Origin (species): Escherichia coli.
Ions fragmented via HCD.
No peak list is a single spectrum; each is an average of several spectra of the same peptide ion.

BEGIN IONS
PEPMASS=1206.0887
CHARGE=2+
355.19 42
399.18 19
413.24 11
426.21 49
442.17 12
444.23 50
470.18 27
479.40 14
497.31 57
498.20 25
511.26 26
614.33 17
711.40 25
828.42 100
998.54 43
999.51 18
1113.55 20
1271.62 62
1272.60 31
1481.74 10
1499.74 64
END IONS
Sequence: AEAGDVANAILDGTDAVML(+6.02)SGESAK (tentative, 60%); else none of these (tentative, 40%)
Peaks accounted for:
int(AILD)	413.24
y8	828.42
y10	998.54
y11	1113.55
y13	1271.62
y15-H2O	1481.74
y15	1499.74